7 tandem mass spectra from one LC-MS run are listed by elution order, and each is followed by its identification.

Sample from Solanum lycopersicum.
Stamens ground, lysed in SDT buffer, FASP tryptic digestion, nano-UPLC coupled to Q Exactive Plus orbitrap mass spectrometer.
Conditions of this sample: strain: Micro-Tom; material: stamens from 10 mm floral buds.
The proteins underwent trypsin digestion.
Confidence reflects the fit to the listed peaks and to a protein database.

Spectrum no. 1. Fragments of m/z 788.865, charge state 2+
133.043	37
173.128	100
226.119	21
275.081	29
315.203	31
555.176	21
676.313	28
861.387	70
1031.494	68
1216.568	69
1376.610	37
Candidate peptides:
1. TVC(cam)GGAGINAC(cam)SNPAK [good]
Formula: C62H105N21O23S2 | Monoisotopic mass: 1575.7134 Da | Source protein: Uncharacterized protein (LOC101257443, A0A3Q7J566) | Location: 321-336 | Residues whose order the peaks leave open: T1-V2, G4-A6, G7-I8, N9-A10, C11-N13, P14-K16
Identified fragments: a2 at 173.13, y8 at 861.39, y13 at 1216.57, y10 at 1031.49, imm C(cam) at 133.04, y14 at 1376.61, y3 at 315.20, internal C(cam)GG at 275.08, y6 at 676.31

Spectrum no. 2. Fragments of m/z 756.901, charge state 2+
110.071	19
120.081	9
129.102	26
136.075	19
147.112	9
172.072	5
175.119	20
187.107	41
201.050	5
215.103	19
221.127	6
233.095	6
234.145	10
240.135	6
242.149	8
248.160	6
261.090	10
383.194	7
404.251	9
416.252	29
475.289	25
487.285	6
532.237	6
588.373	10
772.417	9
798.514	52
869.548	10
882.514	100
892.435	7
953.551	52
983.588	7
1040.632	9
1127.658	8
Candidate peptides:
1. DVGNSGNAPIIAGLSK [firm]
Formula: C64H109N19O23 | Monoisotopic mass: 1511.7944 Da | Source protein: UDP-glycosyltransferases domain-containing protein (A0A3Q7GG74) | Location: 477-492 | Residues whose order the peaks leave open: D1-V2, G3-G6, P9-I10, G13-L14
Identified fragments: y8 at 798.51, a2 at 187.11, y1-H2O at 129.10, y5 at 475.29, b2 at 215.10, y6 at 588.37, y2 at 234.15, y9 at 869.55, y4 at 404.25, y1 at 147.11, internal IAG at 242.15, y10 at 983.59

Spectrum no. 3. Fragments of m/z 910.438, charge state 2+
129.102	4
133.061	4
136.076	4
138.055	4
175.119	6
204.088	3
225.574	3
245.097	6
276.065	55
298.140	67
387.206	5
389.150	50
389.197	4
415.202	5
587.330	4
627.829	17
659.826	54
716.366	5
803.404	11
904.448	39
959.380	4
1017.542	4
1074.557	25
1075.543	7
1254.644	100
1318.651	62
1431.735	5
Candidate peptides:
1. DC(cam)LLPM(ox)GITSENVAQR [firm]
Formula: C74H126N22O27S2 | Monoisotopic mass: 1818.8604 Da | Source protein: acetyl-CoA C-acyltransferase (A0A3Q7I392) | Location: 241-256 | Residues whose order the peaks leave open: D1-C2, P5-M6, N12-Q15
Identified fragments: y12-CH4SO at 1254.64, y12 at 1318.65, b2 at 276.07, y12++ at 659.83, b3 at 389.15, y8 at 904.45, y10 at 1074.56, y12-CH4SO++ at 627.83, y7 at 803.40, internal PM(ox) at 245.10, y1 at 175.12, internal LPM(ox)G at 415.20, y13 at 1431.74, internal C(cam)LL at 387.21, y6 at 716.37, y9 at 1017.54, y5 at 587.33

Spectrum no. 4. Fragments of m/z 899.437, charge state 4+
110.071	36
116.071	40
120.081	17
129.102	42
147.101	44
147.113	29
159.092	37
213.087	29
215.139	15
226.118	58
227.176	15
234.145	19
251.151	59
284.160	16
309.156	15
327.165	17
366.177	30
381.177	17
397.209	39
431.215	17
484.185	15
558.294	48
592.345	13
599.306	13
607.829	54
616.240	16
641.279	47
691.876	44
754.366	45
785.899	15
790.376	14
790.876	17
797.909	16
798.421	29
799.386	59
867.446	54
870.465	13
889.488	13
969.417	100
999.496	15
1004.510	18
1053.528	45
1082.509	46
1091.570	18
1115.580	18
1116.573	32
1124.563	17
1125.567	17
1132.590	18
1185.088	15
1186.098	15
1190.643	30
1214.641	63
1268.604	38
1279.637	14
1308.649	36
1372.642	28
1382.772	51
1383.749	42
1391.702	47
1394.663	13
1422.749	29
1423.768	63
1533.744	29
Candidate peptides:
1. IHDLIGIHTDVPAPDMGTNPQTM(ox)AWILDEYSK [firm]
Formula: C159H244N40O51S2 | Monoisotopic mass: 3593.7171 Da | Residues whose order the peaks leave open: I1-H2, G6-D10, P12-A13, P14-D15, M16-N19, P20-Q21, T22-M23, D28-E29
Identified fragments: b11 at 1214.64, b2 at 251.15, y13++ at 799.39, internal PQ at 226.12, b11++ at 607.83, y7 at 867.45, b10++ at 558.29, y5 at 641.28, y8 at 1053.53, y6 at 754.37, b13++ at 691.88, y1-H2O at 129.10, y3 at 397.21, imm W at 159.09, y11-CH4SO at 1308.65, imm H at 110.07, b3 at 366.18, internal PD at 213.09, y1 at 147.11, y11 at 1372.64, y2 at 234.15, b10 at 1115.58, y13-NH3++ at 790.88, y9 M+1 at 1125.57, internal PQT at 327.17, y9 at 1124.56, internal PAPD at 381.18, internal PDMGTN at 616.24, b15++ at 797.91, internal LI at 227.18, b19++ at 999.50, internal PQT-H2O at 309.16, y13-H2O++ at 790.38, b5 at 592.35

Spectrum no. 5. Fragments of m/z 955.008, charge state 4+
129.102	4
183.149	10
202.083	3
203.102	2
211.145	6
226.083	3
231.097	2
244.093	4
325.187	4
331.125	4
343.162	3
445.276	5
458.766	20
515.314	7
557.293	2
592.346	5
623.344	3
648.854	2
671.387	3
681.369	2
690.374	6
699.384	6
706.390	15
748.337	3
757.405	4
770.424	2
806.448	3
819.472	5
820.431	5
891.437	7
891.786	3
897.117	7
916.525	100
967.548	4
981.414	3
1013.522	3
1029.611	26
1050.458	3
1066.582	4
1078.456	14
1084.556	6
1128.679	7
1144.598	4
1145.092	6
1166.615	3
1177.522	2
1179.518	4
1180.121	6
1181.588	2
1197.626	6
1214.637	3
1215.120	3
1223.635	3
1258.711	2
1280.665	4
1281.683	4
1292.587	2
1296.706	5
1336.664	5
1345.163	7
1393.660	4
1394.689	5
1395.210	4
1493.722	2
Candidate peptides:
1. ETPISLKEDAIVTLTPHQGQEASNEVLPINFGGLAK [firm]
Formula: C169H274N44O56 | Monoisotopic mass: 3815.9945 Da | Source protein: Pyruvate kinase (A0A3Q7IMV7) | Location: 612-647 | Residues whose order the peaks leave open: E1-T2, P3-D9, L14-T15, P16-E21, G32-K36
Identified fragments: y9 at 916.53, y10 at 1029.61, y9++ at 458.77, y7 at 706.39, internal PI-CO at 183.15, b25+++ at 897.12, y11 at 1128.68, y10++ at 515.31, b25++ at 1345.16, internal PI at 211.15, b10 at 1084.56, b13++ at 699.38, y22-H2O++ at 1145.09, b11 at 1197.63, b13-H2O++ at 690.37, b22++ at 1180.12, y5 at 445.28, y6 at 592.35, b26++ at 1394.69, y8 at 819.47, b12 at 1296.71, b25-NH3++ at 1336.66, internal PIN at 325.19, internal NE at 244.09, b24++ at 1280.67, b21++ at 1144.60, y1-H2O at 129.10, internal SNE at 331.13, b23-NH3++ at 1215.12, b23++ at 1223.64, internal SN at 202.08, b15++ at 806.45, internal NEV at 343.16, b9 at 1013.52, internal NE-H2O at 226.08, b6-H2O at 623.34, b23-H2O++ at 1214.64, b12++ at 648.85, b2 at 231.10, a2 at 203.10

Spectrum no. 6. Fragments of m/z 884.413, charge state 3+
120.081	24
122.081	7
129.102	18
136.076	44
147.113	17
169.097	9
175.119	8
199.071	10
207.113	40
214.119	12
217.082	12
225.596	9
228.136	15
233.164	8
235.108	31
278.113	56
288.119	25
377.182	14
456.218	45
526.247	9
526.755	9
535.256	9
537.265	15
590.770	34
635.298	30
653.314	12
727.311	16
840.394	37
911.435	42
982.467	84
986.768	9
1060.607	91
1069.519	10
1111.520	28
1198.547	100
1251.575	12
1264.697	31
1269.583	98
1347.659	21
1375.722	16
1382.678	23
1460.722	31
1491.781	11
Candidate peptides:
1. VHDDM(ox)LLAASEALASEVTEDDYLK [good]
Formula: C113H179N27O44S | Monoisotopic mass: 2650.2320 Da | Source protein: Malic enzyme (LOC101249193, A0A3Q7IK00) | Location: 511-534 | Residues whose order the peaks leave open: V1-L6, A14-S15, E16-E19, D20-L23
Identified fragments: b11 at 1198.55, b12 at 1269.58, b9 at 982.47, b8++ at 456.22, imm Y at 136.08, b8 at 911.44, b7 at 840.39, b11-H2O++ at 590.77, b12++ at 635.30, y9 at 1111.52, internal ASE at 288.12, b13 at 1382.68, y1-H2O at 129.10, y1 at 147.11, b6 at 727.31, internal SE at 217.08, y5 at 653.31, b12-H2O at 1251.58, internal SE-H2O at 199.07, b10 at 1069.52, b10++ at 535.26, b10-H2O++ at 526.25

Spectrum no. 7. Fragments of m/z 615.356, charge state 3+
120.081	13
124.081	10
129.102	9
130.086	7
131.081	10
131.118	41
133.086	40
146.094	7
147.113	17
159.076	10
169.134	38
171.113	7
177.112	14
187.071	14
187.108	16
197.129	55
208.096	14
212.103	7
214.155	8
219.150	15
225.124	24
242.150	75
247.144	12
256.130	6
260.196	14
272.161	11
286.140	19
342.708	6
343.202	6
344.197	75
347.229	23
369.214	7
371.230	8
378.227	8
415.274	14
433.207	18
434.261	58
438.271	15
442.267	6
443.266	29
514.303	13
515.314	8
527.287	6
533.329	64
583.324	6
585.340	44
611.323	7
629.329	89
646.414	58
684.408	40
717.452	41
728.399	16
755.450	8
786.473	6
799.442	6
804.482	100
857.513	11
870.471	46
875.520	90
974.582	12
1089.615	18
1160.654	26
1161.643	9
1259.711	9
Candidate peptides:
1. IQPVFVADVASAIVSSLK [firm]
Formula: C85H142N20O25 | Monoisotopic mass: 1843.0455 Da | Source protein: NAD-dependent epimerase/dehydratase domain-containing protein (LOC101245288, A0A3Q7I365) | Location: 252-269 | Residues whose order the peaks leave open: I1-Q2, P3-V4
Identified fragments: y8 at 804.48, y9 at 875.52, internal PVFVAD at 629.33, b2 at 242.15, internal PVF at 344.20, y5 at 533.33, y4 at 434.26, y6 at 646.41, internal PV at 197.13, b8 at 870.47, b5 at 585.34, y7 at 717.45, b6 at 684.41, internal PV-CO at 169.13, internal PVFV at 443.27, y12 at 1160.65, b2-NH3 at 225.12, y3 at 347.23, internal VAD at 286.14, y11 at 1089.62, internal FVAD at 433.21, y1 at 147.11, internal VS at 187.11, internal VF-CO at 219.15, b4 at 438.27, internal AD at 187.07, y2 at 260.20, internal PVFVA at 514.30, imm F at 120.08, internal VF at 247.14, y10 at 974.58, y9-H2O at 857.51, internal SAI at 272.16, internal AS at 159.08, internal AS-CO at 131.08, y1-H2O at 129.10, y13 at 1259.71, b7 at 755.45, internal SAIV at 371.23, a2 at 214.16, y5-H2O at 515.31, internal VA at 171.11, y1-NH3 at 130.09, y8-H2O at 786.47